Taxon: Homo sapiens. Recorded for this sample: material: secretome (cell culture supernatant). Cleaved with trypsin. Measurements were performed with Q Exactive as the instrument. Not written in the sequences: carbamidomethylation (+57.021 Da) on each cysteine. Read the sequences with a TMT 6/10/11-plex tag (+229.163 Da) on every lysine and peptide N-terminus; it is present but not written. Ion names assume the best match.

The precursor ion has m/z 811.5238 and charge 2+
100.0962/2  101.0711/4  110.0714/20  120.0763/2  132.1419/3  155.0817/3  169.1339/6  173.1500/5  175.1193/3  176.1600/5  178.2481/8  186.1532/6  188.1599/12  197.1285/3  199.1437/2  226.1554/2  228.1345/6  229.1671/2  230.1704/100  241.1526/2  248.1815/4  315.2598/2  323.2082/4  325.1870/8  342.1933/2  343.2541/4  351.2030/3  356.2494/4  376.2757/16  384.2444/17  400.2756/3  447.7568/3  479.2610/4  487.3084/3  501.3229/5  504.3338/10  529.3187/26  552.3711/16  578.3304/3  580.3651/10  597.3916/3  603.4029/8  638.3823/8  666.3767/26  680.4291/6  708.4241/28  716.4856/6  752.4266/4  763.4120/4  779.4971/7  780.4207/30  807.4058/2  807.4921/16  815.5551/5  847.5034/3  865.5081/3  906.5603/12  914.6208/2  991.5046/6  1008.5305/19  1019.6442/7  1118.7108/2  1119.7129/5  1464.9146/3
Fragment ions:
376.2757 → y1
504.3338 → y2
603.4029 → y3
716.4856 → y4
815.5551 → y5
914.6208 → y6
384.2444 → b2
580.3651 → b4
708.4241 → b5
807.4921 → b6
906.5603 → b7
1019.6442 → b8
1118.7108 → b9
487.3084 → y2-17
356.2494 → a2
552.3711 → a4
680.4291 → a5
779.4971 → a6
325.1870 → int. PVQ
101.0711 → Imm-Q
230.1704 → whole tag
Top hit: PGPVQVVLVQK (firm)
Elemental formula: C70[13C]8H134N16[15N]2O18 | Theoretical neutral mass: 1621.0333 Da | Precursor mass error: -0.1 ppm | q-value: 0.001 | Source protein: Atlastin-3 (ATL3, Q6DD88) | Position in protein: 24-34 | Precursor neutral mass: 1621.033 Da | Residues the ladder does not order: P1-G2, P3-V4